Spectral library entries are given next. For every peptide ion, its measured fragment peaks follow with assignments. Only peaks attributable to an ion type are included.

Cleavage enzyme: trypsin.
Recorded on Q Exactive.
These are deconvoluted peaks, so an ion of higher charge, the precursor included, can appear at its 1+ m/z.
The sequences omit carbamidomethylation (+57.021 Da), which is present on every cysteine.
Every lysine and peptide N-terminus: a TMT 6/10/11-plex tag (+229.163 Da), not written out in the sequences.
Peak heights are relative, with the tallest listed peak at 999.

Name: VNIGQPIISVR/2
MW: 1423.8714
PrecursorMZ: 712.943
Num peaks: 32
158.093 85 y1-NH3
159.113 47 internal SV-CO
175.119 364 y1
183.149 163 internal PI-CO
186.088 40 internal GQ
187.108 37 internal SV
200.140 41 internal NI-CO
211.144 117 internal PI
228.135 45 internal NI
230.170 999 tag ion
274.187 35 y2
301.244 214 a1
324.228 56 internal PII
329.239 207 b1
344.194 54 y3-NH3
361.220 56 y3
411.260 33 internal PIIS
415.287 43 a2
443.282 269 b2
474.305 36 y4
528.372 92 a3
556.366 112 b3
613.388 206 b4
667.414 41 y6-NH3
684.441 140 y6
741.447 499 b5
838.499 45 b6
869.521 169 y8
923.588 38 a7
951.584 89 b7
982.606 68 y9
1096.648 213 y10
Conf.: very strong, 99%

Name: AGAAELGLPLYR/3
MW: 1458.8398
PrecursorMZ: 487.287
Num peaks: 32
136.076 89 immonium Y
143.118 47 internal LG-CO
158.093 66 y1-NH3
171.113 25 internal LG
175.119 261 y1
183.150 186 internal LP-CO
211.144 169 internal LP
230.170 174 tag ion
249.160 41 internal LY-CO
268.166 29 internal GLP
273.213 37 a1
277.155 19 internal LY
301.207 79 b1
321.156 174 y2-NH3
338.182 118 y2
358.229 121 b2
374.208 41 internal PLY
401.271 131 a3
429.266 456 b3
434.240 44 y3-NH3
451.267 186 y3
472.309 114 a4
500.304 521 b4
548.320 961 y4
601.352 270 a5
629.346 999 b5
661.404 54 y5
714.436 39 a6
718.426 327 y6
742.431 147 b6
799.452 330 b7
831.510 62 y7
Conf.: very strong, 99%

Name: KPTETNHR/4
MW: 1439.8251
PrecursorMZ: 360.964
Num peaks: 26
156.593 104 y2 2+
157.109 30 y1-H2O
158.093 150 y1-NH3
171.113 58 internal PT-CO
175.119 622 y1
181.097 21 internal PT-H2O
199.108 22 internal PT
205.101 52 y3-NH3 2+
230.170 676 tag ion
252.109 46 internal NH
294.167 32 y2-H2O
295.151 43 y2-NH3
312.178 192 y2
342.744 46 b2 2+
409.194 99 y3-NH3
426.221 167 y3
510.242 79 y4-NH3
527.269 100 y4
559.433 648 a1
587.428 999 b1
656.310 27 y5
757.534 354 a3
767.518 266 b3-H2O
785.528 261 b3
886.576 322 a4
914.570 196 b4
Conf.: very strong, 99%

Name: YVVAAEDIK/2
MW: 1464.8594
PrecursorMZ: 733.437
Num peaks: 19
136.076 89 immonium Y
230.170 999 tag ion
365.239 149 a1
376.276 356 y1
393.233 408 b1
464.307 108 a2
489.360 349 y2
492.302 328 b2
563.376 25 a3
591.370 211 b3
604.387 87 y3
662.408 135 b4
804.466 69 y5
862.488 47 b6
875.504 103 y6
974.571 75 y7
977.514 169 b7
1073.640 42 y8
1465.864 262 prec
Conf.: very strong, 99%

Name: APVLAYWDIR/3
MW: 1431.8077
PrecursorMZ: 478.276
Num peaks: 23
136.076 589 immonium Y
157.108 29 y1-H2O
158.093 129 y1-NH3
159.092 953 immonium W
175.119 460 y1
207.113 85 internal AY-CO
230.170 770 tag ion
235.108 31 internal AY
271.176 108 y2-NH3
273.212 118 a1
288.203 999 y2
301.207 500 b1
398.260 183 b2
403.230 105 y3
465.177 37 internal YWD
469.334 321 a3
497.329 767 b3
582.418 72 a4
589.309 151 y4
610.413 393 b4
681.451 140 b5
752.372 98 y5
823.410 117 y6
Conf.: very strong, 99%